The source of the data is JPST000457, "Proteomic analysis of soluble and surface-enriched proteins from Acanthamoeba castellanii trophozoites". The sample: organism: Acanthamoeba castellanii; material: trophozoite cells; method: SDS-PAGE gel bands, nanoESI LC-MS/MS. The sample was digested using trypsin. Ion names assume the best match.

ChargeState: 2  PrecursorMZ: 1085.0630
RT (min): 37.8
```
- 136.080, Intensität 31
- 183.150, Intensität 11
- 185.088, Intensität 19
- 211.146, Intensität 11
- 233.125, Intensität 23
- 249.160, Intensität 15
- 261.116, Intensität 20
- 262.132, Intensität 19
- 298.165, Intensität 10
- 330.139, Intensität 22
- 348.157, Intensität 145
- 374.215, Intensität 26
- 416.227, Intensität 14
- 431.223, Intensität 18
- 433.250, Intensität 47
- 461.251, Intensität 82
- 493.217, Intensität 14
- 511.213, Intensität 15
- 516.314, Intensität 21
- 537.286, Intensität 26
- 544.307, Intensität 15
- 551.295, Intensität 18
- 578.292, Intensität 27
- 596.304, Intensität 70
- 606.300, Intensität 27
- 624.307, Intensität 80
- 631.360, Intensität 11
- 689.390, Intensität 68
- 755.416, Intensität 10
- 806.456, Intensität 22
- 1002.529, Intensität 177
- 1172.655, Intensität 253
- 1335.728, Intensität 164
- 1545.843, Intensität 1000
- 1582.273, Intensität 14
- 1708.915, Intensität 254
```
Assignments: 689.390 [y6], 1002.529 [y9 +GE[Methyl]L], 1172.655 [y11 +GL], 1335.728 [y12 +Y], 1545.843 [y14 +PL], 1708.915 [y15 +Y], 348.157 [b3 +SPY], 461.251 [b4 +I], 624.307 [b5 +Y], 330.139 [b3-H2O], 606.300 [b5-H2O], 433.250 [a4], 183.150 [int. PL-CO], 211.146 [int. PL]
Hits:
1) SPYIYPLYGLGE[Methyl]LPQAFAR (prob. 0.30)